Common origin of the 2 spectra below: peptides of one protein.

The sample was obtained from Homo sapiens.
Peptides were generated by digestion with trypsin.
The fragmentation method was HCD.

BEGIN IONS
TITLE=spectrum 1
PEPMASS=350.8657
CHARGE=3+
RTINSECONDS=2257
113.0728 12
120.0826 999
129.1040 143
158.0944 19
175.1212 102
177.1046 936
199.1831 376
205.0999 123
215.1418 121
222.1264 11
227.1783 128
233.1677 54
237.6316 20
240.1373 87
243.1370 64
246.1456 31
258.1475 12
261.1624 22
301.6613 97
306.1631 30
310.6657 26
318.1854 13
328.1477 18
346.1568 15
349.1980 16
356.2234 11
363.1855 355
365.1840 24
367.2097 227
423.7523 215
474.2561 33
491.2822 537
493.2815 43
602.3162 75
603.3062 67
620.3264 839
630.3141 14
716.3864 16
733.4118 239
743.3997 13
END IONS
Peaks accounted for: 120.0826 [imm(F)], 158.0944 [y1-NH3], 175.1212 [y1], 177.1046 [a2], 199.1831 [int LL-CO], 205.0999 [b2], 215.1418 [int LE-CO], 227.1783 [int LL], 233.1677 [int FL-CO], 237.6316 [y4-NH3++], 240.1373 [int EK-H2O], 243.1370 [int LE], 246.1456 [y4++], 258.1475 [int EK], 261.1624 [int FL], 301.6613 [y5-H2O++], 306.1631 [y2], 310.6657 [y5++], 318.1854 [b3], 346.1568 [y3-NH3], 356.2234 [int LLE], 363.1855 [y3], 367.2097 [y6++], 423.7523 [y7++], 474.2561 [y4-NH3], 491.2822 [y4], 602.3162 [y5-H2O], 620.3264 [y5], 716.3864 [y6-NH3], 733.4118 [y6]
Ranked matches:
  GFLLEKGMR	99%

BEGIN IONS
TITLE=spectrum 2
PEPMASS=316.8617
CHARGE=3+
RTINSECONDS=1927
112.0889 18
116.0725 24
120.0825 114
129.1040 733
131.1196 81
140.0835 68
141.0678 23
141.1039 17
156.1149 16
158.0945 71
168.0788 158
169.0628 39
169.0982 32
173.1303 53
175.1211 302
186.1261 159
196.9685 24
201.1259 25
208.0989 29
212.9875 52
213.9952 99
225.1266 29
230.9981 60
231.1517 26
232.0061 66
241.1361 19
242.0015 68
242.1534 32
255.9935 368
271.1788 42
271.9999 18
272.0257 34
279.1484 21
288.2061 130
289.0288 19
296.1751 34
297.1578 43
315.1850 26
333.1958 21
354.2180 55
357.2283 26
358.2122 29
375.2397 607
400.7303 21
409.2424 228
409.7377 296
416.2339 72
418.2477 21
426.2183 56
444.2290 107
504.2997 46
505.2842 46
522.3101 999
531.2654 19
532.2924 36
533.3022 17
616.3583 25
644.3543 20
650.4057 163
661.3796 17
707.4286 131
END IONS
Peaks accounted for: 112.0889 [imm(R-NH3)], 120.0825 [imm(F)], 158.0945 [y1-NH3], 173.1303 [int SL-CO], 175.1211 [y1], 186.1261 [int GK], 201.1259 [int SL], 225.1266 [b2-NH3], 242.1534 [b2], 271.1788 [a3], 288.2061 [y2], 333.1958 [int GKF], 354.2180 [y6++], 357.2283 [y3-H2O], 358.2122 [y3-NH3], 375.2397 [y3], 409.2424 [y7-H2O++], 409.7377 [y7-NH3++], 418.2477 [y7++], 504.2997 [y4-H2O], 505.2842 [y4-NH3], 522.3101 [y4], 644.3543 [b6-NH3], 650.4057 [y5], 661.3796 [b6], 707.4286 [y6]
Ranked matches:
  IQGKFSLR	99%

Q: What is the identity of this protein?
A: Glutaryl-CoA dehydrogenase, mitochondrial (GCDH, Q92947).

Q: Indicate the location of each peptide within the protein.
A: GFLLEKGMR (235-243), IQGKFSLR (250-257).

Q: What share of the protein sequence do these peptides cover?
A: They account for 17 of the protein's 438 residues (4%).